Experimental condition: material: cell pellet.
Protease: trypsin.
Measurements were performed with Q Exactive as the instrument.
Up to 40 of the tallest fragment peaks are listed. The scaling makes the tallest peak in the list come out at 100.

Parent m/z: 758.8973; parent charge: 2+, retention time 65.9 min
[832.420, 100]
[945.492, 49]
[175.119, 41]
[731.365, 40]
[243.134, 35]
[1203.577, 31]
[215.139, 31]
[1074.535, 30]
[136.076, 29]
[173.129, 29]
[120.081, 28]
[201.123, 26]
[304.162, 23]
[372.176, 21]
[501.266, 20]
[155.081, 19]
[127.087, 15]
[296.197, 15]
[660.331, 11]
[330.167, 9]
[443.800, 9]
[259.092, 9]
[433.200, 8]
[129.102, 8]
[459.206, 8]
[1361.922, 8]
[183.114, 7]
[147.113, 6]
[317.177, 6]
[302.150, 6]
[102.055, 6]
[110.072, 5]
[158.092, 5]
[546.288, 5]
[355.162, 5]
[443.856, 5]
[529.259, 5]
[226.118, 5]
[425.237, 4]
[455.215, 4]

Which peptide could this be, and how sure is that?
LSLEEITANIEER
Match confidence: 0.99
Also possible: none found

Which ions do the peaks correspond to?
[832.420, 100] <y7>
[945.492, 49] <y8>
[175.119, 41] <y1>
[731.365, 40] <y6>
[243.134, 35] <internal LE>
[1203.577, 31] <y10>
[215.139, 31] <internal IT>
[1074.535, 30] <y9>
[136.076, 29] <unknown>
[173.129, 29] <a2>
[120.081, 28] <unknown>
[201.123, 26] <b2>
[304.162, 23] <y2>
[372.176, 21] <internal LEE>
[501.266, 20] <unknown>
[155.081, 19] <unknown>
[127.087, 15] <unknown>
[296.197, 15] <b3-H2O>
[660.331, 11] <y5>
[330.167, 9] <internal SLE>
[443.800, 9] <unknown>
[259.092, 9] <internal EE>
[433.200, 8] <y3>
[129.102, 8] <unknown>
[459.206, 8] <internal SLEE>
[1361.922, 8] <unknown>
[183.114, 7] <b2-H2O>
[147.113, 6] <unknown>
[317.177, 6] <unknown>
[302.150, 6] <unknown>
[102.055, 6] <imm(E)>
[110.072, 5] <unknown>
[158.092, 5] <y1-NH3>
[546.288, 5] <y4>
[355.162, 5] <unknown>
[443.856, 5] <unknown>
[529.259, 5] <y4-NH3>
[226.118, 5] <unknown>
[425.237, 4] <b4-H2O>
[455.215, 4] <unknown>

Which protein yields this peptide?
Cytidylate kinase (rpsA, A0A0B7GP67, Treponema phagedenis), residues 171 to 183.

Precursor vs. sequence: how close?
The theoretical m/z is 758.8963, which gives an error of +1.3 ppm.